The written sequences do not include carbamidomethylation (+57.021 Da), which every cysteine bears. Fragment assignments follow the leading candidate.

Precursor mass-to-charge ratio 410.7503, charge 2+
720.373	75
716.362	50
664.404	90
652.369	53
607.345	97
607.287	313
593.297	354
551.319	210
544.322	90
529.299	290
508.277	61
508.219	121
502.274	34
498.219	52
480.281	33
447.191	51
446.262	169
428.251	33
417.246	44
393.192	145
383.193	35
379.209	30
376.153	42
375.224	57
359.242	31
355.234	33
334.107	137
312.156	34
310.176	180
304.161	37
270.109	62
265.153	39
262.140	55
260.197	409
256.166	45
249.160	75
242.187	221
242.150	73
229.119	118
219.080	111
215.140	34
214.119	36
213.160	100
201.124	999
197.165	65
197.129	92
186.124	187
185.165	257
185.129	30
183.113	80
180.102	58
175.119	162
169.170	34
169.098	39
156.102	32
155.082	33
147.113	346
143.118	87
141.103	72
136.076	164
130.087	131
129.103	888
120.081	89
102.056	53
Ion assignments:
* 147.113 = y1 +K
* 260.197 = y2 +L
* 375.224 = y3 +D
* 129.103 = y1-H2O
* 130.087 = y1-NH3
* 242.187 = y2-H2O
* 120.081 = Imm-F
Proposed peptides:
* KFGLDLK [0.40]
* something else [0.60]
Measured neutral mass: 819.486 Da
Likely interfering peptide: DLM(ox)ADLK, 2+, precursor 411.21. Ions: b2 229.119, b3 376.153, y4 446.262, b4 447.191, y5 593.297

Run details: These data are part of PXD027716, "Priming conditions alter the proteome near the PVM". Sample origin: Mus musculus. Sample details: strain: T. gondii ME49 expressing GFP and luciferase; material: bone marrow-derived dendritic cells; treatment: Toxoplasma gondii infection; time: 2 h post-infection. Peptides were generated by digestion with trypsin. The measurements used Q Exactive HF as the mass spectrometer and HCD for fragmentation.